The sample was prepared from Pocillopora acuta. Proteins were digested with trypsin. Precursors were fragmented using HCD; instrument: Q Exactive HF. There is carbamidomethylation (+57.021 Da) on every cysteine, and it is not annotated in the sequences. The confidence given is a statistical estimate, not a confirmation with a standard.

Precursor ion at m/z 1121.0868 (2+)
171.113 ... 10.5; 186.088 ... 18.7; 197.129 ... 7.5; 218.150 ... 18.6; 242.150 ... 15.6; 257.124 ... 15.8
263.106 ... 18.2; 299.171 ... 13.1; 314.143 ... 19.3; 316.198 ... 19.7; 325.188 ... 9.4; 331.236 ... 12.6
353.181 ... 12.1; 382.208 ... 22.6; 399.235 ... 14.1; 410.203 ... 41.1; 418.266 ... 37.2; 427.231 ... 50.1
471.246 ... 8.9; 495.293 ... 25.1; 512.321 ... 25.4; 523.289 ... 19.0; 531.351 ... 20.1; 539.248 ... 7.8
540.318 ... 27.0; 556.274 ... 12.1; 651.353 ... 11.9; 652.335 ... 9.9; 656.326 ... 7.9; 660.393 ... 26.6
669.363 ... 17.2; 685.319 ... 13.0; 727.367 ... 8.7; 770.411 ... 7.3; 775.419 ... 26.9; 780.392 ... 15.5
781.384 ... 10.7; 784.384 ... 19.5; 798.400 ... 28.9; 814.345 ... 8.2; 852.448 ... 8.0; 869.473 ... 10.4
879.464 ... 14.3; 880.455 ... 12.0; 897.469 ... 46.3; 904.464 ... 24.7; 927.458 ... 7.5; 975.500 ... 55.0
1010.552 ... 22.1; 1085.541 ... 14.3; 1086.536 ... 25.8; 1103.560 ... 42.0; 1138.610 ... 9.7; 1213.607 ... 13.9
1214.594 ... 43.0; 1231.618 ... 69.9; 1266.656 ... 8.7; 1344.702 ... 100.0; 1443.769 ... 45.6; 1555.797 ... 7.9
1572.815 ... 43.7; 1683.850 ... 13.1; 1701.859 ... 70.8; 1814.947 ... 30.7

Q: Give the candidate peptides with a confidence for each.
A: LGAGQIEEVIQQAEDELSLAK, 0.99

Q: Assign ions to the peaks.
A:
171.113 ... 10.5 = b2; 186.088 ... 18.7 = internal-GQ; 197.129 ... 7.5 = ?; 218.150 ... 18.6 = y2; 242.150 ... 15.6 = b3; 257.124 ... 15.8 = internal-QQ
263.106 ... 18.2 = ?; 299.171 ... 13.1 = b4; 314.143 ... 19.3 = ?; 316.198 ... 19.7 = ?; 325.188 ... 9.4 = ?; 331.236 ... 12.6 = y3
353.181 ... 12.1 = ?; 382.208 ... 22.6 = ?; 399.235 ... 14.1 = a5; 410.203 ... 41.1 = b5-NH3; 418.266 ... 37.2 = y4; 427.231 ... 50.1 = b5
471.246 ... 8.9 = internal-IEEV; 495.293 ... 25.1 = ?; 512.321 ... 25.4 = a6; 523.289 ... 19.0 = b6-NH3; 531.351 ... 20.1 = y5; 539.248 ... 7.8 = ?
540.318 ... 27.0 = b6; 556.274 ... 12.1 = ?; 651.353 ... 11.9 = b7-H2O; 652.335 ... 9.9 = b7-NH3; 656.326 ... 7.9 = ?; 660.393 ... 26.6 = y6
669.363 ... 17.2 = b7; 685.319 ... 13.0 = ?; 727.367 ... 8.7 = ?; 770.411 ... 7.3 = ?; 775.419 ... 26.9 = y7; 780.392 ... 15.5 = b8-H2O
781.384 ... 10.7 = ?; 784.384 ... 19.5 = ?; 798.400 ... 28.9 = b8; 814.345 ... 8.2 = ?; 852.448 ... 8.0 = ?; 869.473 ... 10.4 = a9
879.464 ... 14.3 = b9-H2O; 880.455 ... 12.0 = ?; 897.469 ... 46.3 = b9; 904.464 ... 24.7 = y8; 927.458 ... 7.5 = ?; 975.500 ... 55.0 = y9
1010.552 ... 22.1 = b10; 1085.541 ... 14.3 = y10-H2O; 1086.536 ... 25.8 = y10-NH3; 1103.560 ... 42.0 = y10; 1138.610 ... 9.7 = b11; 1213.607 ... 13.9 = y11-H2O
1214.594 ... 43.0 = y11-NH3; 1231.618 ... 69.9 = y11; 1266.656 ... 8.7 = ?; 1344.702 ... 100.0 = y12; 1443.769 ... 45.6 = y13; 1555.797 ... 7.9 = y14-NH3
1572.815 ... 43.7 = y14; 1683.850 ... 13.1 = y15-H2O; 1701.859 ... 70.8 = y15; 1814.947 ... 30.7 = y16

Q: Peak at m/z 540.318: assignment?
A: m/z 540.318 is assigned as b6, that is, the first 6 residues (LGAGQI), charge 1+.

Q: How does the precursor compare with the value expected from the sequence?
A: The theoretical value, m/z 1121.0841, yields a relative error of +2.4 ppm.

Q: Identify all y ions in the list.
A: y2, y3, y4, y5, y6, y7, y8, y9, y10, y11, y12, y13, y14, y15 and y16.